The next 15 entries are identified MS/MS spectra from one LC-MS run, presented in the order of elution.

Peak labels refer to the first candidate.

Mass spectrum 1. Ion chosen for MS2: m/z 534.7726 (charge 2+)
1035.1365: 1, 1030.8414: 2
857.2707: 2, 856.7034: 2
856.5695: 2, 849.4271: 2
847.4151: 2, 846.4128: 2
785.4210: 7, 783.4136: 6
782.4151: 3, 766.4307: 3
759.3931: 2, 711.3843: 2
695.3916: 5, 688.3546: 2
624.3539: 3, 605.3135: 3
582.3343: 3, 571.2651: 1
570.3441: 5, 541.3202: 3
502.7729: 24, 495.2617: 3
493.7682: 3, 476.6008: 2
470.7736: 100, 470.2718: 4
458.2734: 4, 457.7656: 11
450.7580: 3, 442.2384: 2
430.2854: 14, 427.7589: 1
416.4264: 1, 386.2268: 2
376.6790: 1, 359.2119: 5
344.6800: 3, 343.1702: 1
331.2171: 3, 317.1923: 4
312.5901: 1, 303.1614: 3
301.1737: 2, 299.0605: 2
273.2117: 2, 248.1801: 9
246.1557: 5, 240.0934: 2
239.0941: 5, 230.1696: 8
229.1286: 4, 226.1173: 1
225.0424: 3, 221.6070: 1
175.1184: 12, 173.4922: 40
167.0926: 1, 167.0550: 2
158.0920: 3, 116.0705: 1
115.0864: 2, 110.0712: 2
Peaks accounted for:
158.09	y1-NH3
175.12	y1
229.13	y2-NH3
230.17	intact tag
246.16	y2
317.19	y3
331.22	a1
359.21	b1
430.29	a2
502.77	p-CH4SO^2+
541.32	b3-CH4SO
605.31	b3
688.35	b4-CH4SO
759.39	b5-CH4SO
Peptide candidates:
1. [+229.1629]-EVM[+15.9949]M[+15.9949]AAR (0.99)
Theoretical neutral mass: 1067.5306 Da
Explained intensity: 25%
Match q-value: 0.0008
From protein: Cytochrome c oxidase subunit 5B, mitochondrial (COX5B, Q5S3G4)
Residues: 50-56

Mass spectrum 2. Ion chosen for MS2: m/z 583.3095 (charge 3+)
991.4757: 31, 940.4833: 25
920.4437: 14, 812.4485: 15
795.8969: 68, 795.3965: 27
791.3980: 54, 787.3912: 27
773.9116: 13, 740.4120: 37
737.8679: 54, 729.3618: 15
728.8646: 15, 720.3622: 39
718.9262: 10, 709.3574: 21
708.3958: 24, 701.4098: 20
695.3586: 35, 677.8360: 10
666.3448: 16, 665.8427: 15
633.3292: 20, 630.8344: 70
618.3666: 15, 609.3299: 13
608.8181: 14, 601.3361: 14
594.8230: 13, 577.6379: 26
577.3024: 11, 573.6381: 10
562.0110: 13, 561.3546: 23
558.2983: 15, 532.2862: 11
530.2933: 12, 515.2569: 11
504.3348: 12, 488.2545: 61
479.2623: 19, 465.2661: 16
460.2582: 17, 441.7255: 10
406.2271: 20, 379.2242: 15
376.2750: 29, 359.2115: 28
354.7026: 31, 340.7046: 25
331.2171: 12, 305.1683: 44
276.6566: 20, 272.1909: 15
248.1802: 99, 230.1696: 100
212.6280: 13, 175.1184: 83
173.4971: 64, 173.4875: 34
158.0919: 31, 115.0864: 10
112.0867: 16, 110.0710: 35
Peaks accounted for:
112.09	R-NH3 immonium
158.09	y1-NH3
175.12	y1
230.17	intact tag
331.22	a1
359.21	b1
379.22	b4^2+
406.23	b5-NH3^2+
460.26	a2
479.26	b6^2+
488.25	b2
515.26	y5-NH3
532.29	y5
558.30	b8^2+
577.30	p-H2O^3+
577.64	p-NH3^3+
601.34	b3
608.82	b9^2+
630.83	y12^2+
633.33	y6
665.84	b10^2+
666.34	b10^2+ M+1
695.36	y13^2+
709.36	b11^2+
720.36	y7
728.86	b12-H2O^2+
729.36	b12-NH3^2+
737.87	b12^2+
740.41	b4-NH3
791.40	y8
920.44	y9
940.48	b6-NH3
991.48	y10
Peptide candidates:
1. [+229.1629]-EELRAEASTNSGVR (0.99)
Theoretical neutral mass: 1746.9063 Da
Explained intensity: 56%
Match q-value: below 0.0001

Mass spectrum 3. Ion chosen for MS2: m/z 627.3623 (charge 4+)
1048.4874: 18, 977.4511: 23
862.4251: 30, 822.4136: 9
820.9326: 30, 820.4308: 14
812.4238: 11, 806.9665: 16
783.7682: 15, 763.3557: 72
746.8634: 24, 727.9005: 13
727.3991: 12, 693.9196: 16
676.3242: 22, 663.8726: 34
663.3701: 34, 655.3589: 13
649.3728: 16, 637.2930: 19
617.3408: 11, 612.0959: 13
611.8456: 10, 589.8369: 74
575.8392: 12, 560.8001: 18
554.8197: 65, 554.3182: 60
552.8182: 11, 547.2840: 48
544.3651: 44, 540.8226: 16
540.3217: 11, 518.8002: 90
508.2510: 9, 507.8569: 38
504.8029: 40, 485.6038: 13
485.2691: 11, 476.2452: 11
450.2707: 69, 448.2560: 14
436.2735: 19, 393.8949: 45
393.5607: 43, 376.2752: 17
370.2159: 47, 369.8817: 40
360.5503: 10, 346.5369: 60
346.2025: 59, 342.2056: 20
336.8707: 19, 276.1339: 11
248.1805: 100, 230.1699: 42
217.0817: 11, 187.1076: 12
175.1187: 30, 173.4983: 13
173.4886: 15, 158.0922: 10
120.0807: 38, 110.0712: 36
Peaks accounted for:
230.17	intact tag
342.21	b4^2+
376.28	y1
507.86	y5^2+
544.37	y3
560.80	b8^2+
693.92	y9^2+
746.86	b12^2+
806.97	y11^2+
Peptide candidates:
1. [+229.1629]-ARPEPNPEAEGDLK[+229.1629]PAK[+229.1629] (0.90)
Theoretical neutral mass: 2505.4160 Da
Explained intensity: 13%
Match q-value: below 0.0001

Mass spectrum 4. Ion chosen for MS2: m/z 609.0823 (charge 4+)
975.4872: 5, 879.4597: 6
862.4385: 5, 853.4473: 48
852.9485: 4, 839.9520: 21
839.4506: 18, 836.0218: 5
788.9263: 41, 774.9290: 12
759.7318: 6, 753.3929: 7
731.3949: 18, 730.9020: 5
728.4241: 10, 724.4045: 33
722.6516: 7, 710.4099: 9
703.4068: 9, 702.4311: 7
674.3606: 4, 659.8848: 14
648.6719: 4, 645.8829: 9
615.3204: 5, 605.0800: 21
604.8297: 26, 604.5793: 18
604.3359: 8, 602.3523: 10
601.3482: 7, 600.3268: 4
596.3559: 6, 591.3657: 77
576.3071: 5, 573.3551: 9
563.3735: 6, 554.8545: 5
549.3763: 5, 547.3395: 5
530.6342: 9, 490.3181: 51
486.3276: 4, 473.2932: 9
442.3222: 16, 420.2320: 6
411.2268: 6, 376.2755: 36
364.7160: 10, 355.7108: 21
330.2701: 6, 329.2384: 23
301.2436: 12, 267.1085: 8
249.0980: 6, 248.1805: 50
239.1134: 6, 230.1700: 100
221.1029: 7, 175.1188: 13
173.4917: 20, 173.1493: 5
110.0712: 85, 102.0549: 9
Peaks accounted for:
102.05	E immonium
110.07	H immonium
221.10	int HT-H2O
230.17	intact tag
239.11	int HT
249.10	int EH-H2O
267.11	int EH
301.24	a1
329.24	b1
355.71	y4-H2O^2+
364.72	y4^2+
376.28	y1
420.23	y5-H2O^2+
442.32	b2
473.29	y2-NH3
490.32	y2
573.36	y3-H2O
591.37	y3
601.35	b6-H2O^2+
602.35	b3
604.58	p-H2O^4+
604.83	p-NH3^4+
605.08	p-NH3^4+ M+1
648.67	b12^3+
659.88	b7^2+
710.41	y4-H2O
724.40	b8^2+
728.42	y4
731.39	b4
788.93	b9^2+
839.45	y5-H2O
853.45	b10^2+
862.44	b5
Peptide candidates:
1. [+229.1629]-VIC[+57.0215]EMK[+229.1629]VEEEHTNK[+229.1629] (0.99)
Theoretical neutral mass: 2432.3012 Da
Explained intensity: 74%
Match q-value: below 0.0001
From protein: Acyl-coenzyme A thioesterase 13 (ACOT13, A0A8D2BPI2)
Residues: 38-51

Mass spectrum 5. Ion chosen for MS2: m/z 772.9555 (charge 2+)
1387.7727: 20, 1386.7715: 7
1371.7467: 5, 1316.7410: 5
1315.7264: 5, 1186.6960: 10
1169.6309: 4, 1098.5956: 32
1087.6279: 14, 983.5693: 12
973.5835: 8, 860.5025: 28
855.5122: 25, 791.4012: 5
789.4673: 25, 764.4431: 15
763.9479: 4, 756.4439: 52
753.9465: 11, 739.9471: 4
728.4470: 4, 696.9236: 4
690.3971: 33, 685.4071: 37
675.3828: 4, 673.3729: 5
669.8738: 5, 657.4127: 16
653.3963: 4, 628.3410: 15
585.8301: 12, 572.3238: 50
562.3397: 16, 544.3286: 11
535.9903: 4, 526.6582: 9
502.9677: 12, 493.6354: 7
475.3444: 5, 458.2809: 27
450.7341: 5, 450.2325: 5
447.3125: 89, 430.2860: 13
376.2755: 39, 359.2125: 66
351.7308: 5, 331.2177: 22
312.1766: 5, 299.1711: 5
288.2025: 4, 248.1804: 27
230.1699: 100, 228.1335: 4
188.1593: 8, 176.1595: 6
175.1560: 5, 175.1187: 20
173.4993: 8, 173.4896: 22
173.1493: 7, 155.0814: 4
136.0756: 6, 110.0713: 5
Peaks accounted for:
228.13	int NL
230.17	intact tag
299.17	int NLA
331.22	a1
359.21	b1
376.28	y1
430.29	a2
447.31	y2
458.28	b2
544.33	y3-H2O
562.34	y3
572.32	b3
657.41	a4
673.37	y4-NH3
685.41	b4
690.40	y4
728.45	a5
756.44	b5
763.95	p-H2O^2+
764.44	p-NH3^2+
789.47	y5
855.51	b6
860.50	y6
973.58	y7
983.57	b7
1087.63	y8
1098.60	b8
1169.63	b9
1186.70	y9
Peptide candidates:
1. [+229.1629]-EVNLAVQDAK[+229.1629] (0.99)
Theoretical neutral mass: 1543.8976 Da
Explained intensity: 73%
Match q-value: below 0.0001
From protein: 4-trimethylaminobutyraldehyde dehydrogenase (ALDH9A1, Q29228)
Residues: 50-59

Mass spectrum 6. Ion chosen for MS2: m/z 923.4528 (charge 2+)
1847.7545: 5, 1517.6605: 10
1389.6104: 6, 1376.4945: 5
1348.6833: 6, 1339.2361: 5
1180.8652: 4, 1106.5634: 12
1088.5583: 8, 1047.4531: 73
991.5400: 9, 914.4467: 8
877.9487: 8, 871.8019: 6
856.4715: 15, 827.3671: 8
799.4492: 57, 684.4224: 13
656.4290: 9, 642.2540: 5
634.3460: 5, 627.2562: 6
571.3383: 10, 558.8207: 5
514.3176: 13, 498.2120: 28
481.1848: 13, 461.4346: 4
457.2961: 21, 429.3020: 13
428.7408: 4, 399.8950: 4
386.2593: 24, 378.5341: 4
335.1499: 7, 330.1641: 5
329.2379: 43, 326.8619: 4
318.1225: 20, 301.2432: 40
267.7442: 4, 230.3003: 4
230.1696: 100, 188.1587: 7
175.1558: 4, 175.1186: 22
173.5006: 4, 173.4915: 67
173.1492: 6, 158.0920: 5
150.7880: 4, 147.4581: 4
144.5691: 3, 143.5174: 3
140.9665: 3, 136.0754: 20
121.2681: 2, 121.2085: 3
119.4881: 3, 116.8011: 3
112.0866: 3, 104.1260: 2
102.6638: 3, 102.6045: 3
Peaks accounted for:
112.09	R-NH3 immonium
136.08	Y immonium
158.09	y1-NH3
175.12	y1
230.17	intact tag
301.24	a1
318.12	y2-NH3
329.24	b1
330.16	int SLE
335.15	y2
386.26	b2
429.30	a3
457.30	b3
481.18	y3-NH3
498.21	y3
514.32	b4
571.34	b5
627.26	y4
656.43	a6
684.42	b6
799.45	b7
827.37	y6
856.47	b8
914.45	p-H2O^2+
1047.45	y8
1088.56	b10-H2O
1106.56	b10
1348.68	b12
1389.61	y12
1517.66	y14
Peptide candidates:
1. [+229.1629]-VGAGGLDGYSLEYC[+57.0215]R (0.99)
Theoretical neutral mass: 1844.8930 Da
Explained intensity: 75%
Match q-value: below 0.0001

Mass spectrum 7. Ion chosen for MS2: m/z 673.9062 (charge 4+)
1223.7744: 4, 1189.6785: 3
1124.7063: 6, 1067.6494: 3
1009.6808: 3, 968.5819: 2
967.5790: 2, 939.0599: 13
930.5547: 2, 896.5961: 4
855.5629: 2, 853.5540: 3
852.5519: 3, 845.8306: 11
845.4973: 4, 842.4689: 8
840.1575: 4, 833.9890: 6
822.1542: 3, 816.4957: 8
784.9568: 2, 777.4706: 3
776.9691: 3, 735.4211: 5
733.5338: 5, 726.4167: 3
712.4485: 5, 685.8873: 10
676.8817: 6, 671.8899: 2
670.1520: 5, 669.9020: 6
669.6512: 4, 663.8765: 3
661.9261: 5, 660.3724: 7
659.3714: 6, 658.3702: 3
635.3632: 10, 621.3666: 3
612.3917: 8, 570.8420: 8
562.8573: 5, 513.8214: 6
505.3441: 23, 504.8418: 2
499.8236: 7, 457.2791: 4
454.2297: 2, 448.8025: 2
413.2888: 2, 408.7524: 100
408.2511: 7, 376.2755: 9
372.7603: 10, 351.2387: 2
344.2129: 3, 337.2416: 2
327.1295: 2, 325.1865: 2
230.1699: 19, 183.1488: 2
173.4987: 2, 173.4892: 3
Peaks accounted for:
230.17	intact tag
325.19	int PLN
344.21	b1
351.24	b2^2+
376.28	y1
408.75	b3^2+
448.80	y3^2+
454.23	int PLNE
457.28	b4^2+
505.34	y4^2+
513.82	b5^2+
562.86	y5^2+
570.84	b6^2+
612.39	y6^2+
635.36	b7^2+
661.93	y7^2+
669.65	p-NH3^4+
669.90	p-NH3^4+ M+1
670.15	p-NH3^4+ M+2
676.88	b8-H2O^2+
685.89	b8^2+
712.45	y8^2+
726.42	b9-H2O^2+
733.53	y2
735.42	b9^2+
776.97	y9^2+
777.47	y9^2+ M+1
784.96	b10^2+
816.50	b3
833.99	y10^2+
842.47	b11^2+
896.60	y3
930.55	y12-NH3^2+
939.06	y12^2+
1009.68	y4
1124.71	y5
1223.77	y6
Peptide candidates:
1. [+229.1629]-NK[+229.1629]DPLNETVVDLYK[+229.1629]K[+229.1629] (0.99)
Theoretical neutral mass: 2691.5982 Da
Explained intensity: 75%
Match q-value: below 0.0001

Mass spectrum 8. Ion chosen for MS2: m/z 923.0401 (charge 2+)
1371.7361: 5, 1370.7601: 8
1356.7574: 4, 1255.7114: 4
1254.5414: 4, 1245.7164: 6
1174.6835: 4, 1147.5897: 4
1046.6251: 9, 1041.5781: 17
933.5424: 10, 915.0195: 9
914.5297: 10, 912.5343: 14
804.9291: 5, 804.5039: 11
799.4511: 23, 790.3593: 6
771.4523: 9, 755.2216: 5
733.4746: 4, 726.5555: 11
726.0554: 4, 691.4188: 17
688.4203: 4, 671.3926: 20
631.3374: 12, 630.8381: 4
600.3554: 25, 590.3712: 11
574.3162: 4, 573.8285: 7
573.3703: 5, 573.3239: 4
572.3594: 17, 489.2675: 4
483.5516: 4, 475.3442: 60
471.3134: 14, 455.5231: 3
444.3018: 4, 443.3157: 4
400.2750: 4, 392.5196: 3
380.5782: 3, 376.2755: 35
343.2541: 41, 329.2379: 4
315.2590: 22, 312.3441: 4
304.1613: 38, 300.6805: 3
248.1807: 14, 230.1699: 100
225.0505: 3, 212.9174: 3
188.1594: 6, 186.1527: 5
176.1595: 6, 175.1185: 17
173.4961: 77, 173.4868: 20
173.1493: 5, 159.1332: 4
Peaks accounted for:
230.17	intact tag
315.26	a1
343.25	b1
376.28	y1
443.32	a2
471.31	b2
475.34	y2
572.36	a3
590.37	y3
600.36	b3
671.39	b4
691.42	y4
771.45	a5
799.45	b5
804.50	y5
912.53	b6
914.53	p-NH3^2+
933.54	y6
1041.58	b7
1046.63	y7
1174.68	y8
1245.72	y9
1255.71	b9
1356.76	y10-H2O
Peptide candidates:
1. [+229.1629]-LQEAQLELTDVK[+229.1629] (0.99)
Theoretical neutral mass: 1844.0661 Da
Explained intensity: 59%
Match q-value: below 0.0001

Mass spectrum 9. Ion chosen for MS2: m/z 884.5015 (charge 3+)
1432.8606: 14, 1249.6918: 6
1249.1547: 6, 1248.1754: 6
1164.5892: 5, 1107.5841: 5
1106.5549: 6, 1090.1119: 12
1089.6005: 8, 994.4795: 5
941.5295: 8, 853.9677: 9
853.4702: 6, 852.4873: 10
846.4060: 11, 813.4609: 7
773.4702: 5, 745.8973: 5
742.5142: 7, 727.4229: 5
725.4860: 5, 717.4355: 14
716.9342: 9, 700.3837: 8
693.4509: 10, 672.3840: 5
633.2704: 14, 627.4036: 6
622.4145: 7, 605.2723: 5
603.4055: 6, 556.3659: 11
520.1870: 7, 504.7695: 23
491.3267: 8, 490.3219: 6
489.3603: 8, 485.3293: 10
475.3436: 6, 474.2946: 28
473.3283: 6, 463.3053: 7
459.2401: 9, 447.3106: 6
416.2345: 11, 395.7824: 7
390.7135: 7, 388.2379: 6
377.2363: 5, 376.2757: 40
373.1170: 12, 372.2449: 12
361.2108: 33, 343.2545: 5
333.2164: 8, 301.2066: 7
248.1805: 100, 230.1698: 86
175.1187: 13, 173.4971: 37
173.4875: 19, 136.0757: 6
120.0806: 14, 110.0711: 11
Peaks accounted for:
110.07	H immonium
120.08	F immonium
230.17	intact tag
333.22	a1
361.21	b1
373.12	int PC[+57.0215]D
376.28	y1
474.29	b2
520.19	int PC[+57.0215]DF
633.27	int PC[+57.0215]DFL
716.93	y10^2+
717.44	y10^2+ M+1
725.49	y4-NH3
742.51	y4
773.47	y11^2+
846.41	b5
1089.60	y16^2+
1106.55	b7
1432.86	y10
Peptide candidates:
1. [+229.1629]-MIPC[+57.0215]DFLIPVQTQHPIRK[+229.1629] (0.90)
Theoretical neutral mass: 2650.4857 Da
Explained intensity: 41%
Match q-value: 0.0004

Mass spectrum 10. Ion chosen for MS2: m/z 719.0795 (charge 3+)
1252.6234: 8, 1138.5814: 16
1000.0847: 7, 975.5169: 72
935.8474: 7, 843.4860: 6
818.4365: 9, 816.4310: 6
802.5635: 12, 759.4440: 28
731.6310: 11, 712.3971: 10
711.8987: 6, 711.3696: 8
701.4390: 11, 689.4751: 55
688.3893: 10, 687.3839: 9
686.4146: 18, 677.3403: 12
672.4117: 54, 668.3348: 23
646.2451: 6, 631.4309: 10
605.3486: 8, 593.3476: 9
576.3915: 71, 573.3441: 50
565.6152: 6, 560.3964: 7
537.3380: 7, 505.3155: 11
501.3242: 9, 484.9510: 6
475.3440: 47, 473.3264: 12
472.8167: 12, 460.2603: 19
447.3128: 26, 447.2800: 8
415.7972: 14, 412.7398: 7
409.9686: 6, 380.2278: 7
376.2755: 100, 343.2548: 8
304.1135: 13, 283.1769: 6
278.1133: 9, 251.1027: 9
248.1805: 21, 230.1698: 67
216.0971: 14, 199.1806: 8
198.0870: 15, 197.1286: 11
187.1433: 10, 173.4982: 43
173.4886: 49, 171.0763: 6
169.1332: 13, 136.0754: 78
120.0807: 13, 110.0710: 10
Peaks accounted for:
136.08	Y immonium
198.09	int NT-H2O
216.10	int NT
230.17	intact tag
278.11	int YN
304.11	int STD
376.28	y1
460.26	b2
475.34	y2
573.34	b3
576.39	y3
672.41	b4
689.48	y4
759.44	b5
802.56	y5
975.52	b7
1138.58	b8
1252.62	b9
Peptide candidates:
1. [+229.1629]-TEIVSTDYNTLLTVK[+229.1629] (0.99)
Theoretical neutral mass: 2154.2189 Da
Explained intensity: 58%
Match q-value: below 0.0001

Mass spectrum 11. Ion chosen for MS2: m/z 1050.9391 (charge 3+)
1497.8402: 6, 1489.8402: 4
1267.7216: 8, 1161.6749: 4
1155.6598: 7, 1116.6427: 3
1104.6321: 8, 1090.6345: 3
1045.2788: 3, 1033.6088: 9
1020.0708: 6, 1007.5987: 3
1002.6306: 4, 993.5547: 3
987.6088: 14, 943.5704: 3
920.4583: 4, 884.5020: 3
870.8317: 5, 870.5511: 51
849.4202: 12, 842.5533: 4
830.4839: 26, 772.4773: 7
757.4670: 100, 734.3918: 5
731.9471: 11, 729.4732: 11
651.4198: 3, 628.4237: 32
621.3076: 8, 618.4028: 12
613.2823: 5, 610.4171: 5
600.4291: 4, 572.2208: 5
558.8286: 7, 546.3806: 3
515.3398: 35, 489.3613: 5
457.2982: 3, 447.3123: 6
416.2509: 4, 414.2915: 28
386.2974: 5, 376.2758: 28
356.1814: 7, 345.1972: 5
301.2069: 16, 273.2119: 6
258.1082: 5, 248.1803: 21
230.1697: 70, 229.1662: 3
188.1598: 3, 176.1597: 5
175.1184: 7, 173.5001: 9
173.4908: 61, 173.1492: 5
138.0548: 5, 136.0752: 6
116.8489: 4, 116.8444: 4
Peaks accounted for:
136.08	Y immonium
230.17	intact tag
376.28	y1
416.25	b1
558.83	b5^2+
618.40	y3
830.48	y5
943.57	y6
1045.28	p-NH3^3+
1104.63	b12^2+
1116.64	b5
Peptide candidates:
1. [+229.1629]-WLK[+229.1629]DDVLYETEK[+229.1629]LPDLEK[+229.1629] (0.90)
Theoretical neutral mass: 3149.8035 Da
Explained intensity: 22%
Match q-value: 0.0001

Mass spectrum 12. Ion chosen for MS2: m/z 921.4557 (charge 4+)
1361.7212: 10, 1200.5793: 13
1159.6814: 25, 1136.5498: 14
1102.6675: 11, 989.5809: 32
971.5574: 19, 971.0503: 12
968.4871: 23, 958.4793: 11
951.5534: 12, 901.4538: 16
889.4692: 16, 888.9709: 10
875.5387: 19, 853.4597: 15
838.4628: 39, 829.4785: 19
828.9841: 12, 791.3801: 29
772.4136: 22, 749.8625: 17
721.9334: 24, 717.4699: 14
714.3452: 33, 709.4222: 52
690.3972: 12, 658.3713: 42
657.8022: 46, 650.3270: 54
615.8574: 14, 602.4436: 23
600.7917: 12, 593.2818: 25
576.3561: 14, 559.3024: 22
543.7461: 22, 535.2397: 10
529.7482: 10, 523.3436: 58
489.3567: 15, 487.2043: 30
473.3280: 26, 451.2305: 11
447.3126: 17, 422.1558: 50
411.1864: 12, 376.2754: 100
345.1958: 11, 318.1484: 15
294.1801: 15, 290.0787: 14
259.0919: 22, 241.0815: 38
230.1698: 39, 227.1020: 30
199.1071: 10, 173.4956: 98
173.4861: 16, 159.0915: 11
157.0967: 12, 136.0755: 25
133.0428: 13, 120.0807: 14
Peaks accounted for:
120.08	F immonium
133.04	C(cam) immonium
159.09	W immonium
230.17	intact tag
376.28	y1
411.19	int EPSP
523.34	y2
559.30	b3
658.37	b4
709.42	y3
772.41	b5
838.46	y4
901.45	b6
951.55	y5
958.48	b7
1200.58	b9
1361.72	y9
Peptide candidates:
1. [+229.1629]-SQNVNEGQNVLFSC[+57.0215]EISGEPSPEIEWFK[+229.1629] (0.90)
Theoretical neutral mass: 3681.8027 Da
Explained intensity: 32%
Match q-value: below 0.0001

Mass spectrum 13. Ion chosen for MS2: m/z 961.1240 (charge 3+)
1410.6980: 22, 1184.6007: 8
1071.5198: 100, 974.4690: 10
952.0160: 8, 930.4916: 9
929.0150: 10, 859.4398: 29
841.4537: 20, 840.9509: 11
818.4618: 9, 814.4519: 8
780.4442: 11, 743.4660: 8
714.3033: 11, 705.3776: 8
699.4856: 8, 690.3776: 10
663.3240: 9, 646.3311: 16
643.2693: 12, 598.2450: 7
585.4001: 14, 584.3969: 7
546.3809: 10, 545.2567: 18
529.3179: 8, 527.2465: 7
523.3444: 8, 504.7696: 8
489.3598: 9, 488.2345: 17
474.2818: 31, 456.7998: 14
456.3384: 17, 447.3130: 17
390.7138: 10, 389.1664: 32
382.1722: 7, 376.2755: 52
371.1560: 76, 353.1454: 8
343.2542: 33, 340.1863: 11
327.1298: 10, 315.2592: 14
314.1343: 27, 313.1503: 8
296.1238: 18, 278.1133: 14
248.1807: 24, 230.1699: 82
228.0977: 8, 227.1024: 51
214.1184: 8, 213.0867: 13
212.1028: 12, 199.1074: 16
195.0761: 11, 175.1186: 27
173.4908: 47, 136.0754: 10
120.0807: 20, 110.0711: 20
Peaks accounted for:
175.12	y1
213.09	b2-H2O
214.12	int GVG
313.15	int PAGS
314.13	b3-H2O
327.13	int PDN
340.19	int PEI
371.16	b4-H2O
389.17	b4
474.28	y3
488.23	b5
527.25	b6-H2O
545.26	b6
598.25	int PDNVGD
646.33	y5
859.44	y7
974.47	y8
1071.52	y9
1184.60	y10
1410.70	y12
Peptide candidates:
1. [+42.0106]-TSTGVGVNPAGSSNEAPEIPDNVGDWLR (0.90)
Theoretical neutral mass: 2880.3526 Da
Explained intensity: 40%
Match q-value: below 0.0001
From protein: Mitochondrial import receptor subunit TOM6 homolog (A0A8D1QMK9)
Residues: 2-29

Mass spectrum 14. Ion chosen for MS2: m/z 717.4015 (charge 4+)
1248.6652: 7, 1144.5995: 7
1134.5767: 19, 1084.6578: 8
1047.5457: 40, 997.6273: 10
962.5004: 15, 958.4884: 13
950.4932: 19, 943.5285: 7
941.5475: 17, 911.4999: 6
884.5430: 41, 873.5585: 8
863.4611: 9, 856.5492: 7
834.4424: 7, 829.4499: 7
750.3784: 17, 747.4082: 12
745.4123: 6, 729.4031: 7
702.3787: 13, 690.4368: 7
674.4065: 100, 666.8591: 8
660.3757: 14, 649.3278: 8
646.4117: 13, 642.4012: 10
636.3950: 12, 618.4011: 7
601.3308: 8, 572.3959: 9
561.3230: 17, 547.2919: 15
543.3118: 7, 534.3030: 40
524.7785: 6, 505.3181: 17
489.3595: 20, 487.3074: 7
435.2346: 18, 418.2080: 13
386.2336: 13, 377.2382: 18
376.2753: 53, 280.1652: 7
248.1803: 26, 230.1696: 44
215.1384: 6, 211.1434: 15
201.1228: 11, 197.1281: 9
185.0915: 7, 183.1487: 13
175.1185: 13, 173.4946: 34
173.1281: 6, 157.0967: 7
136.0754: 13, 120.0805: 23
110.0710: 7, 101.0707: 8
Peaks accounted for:
101.07	Q immonium
230.17	intact tag
376.28	y1
489.36	y2
547.29	b3
572.40	y3-CH4SO
636.40	y3
660.38	b4
729.40	b5-H2O
745.41	y11-NH3^2+
747.41	b5
834.44	b6
873.56	y6-CH4SO
962.50	b7
1144.60	b9-H2O
Peptide candidates:
1. [+229.1629]-TSELSSQVTVVAEQLQSTIM[+15.9949]LK[+229.1629] (0.90)
Theoretical neutral mass: 2865.5775 Da
Explained intensity: 24%
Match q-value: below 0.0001

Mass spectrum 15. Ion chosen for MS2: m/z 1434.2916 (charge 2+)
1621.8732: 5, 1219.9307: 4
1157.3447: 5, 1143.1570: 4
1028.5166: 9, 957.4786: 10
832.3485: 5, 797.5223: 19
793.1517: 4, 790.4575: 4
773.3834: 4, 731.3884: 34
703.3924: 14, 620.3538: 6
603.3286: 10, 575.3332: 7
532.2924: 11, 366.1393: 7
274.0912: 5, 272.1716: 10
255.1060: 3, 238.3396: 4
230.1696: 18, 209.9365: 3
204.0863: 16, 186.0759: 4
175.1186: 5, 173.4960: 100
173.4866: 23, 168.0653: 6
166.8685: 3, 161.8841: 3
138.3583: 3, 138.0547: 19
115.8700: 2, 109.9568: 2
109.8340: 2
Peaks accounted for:
175.12	y1
230.17	intact tag
272.17	y2
532.29	b4
575.33	a5
603.33	b5
703.39	a6
731.39	b6
797.52	y7
957.48	b8
1028.52	b9
Peptide candidates:
1. [+229.1629]-TGGSAQPEAPYSGPSLLIDSLVLLPR (0.90)
Theoretical neutral mass: 2866.5643 Da
Explained intensity: 37%
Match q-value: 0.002

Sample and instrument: The sample analysed here came from Sus scrofa domesticus. Sample details: strain: Large White; material: myocardial tissue. The protein sample was treated with trypsin for digestion. Instrument and fragmentation method: Orbitrap Fusion, HCD.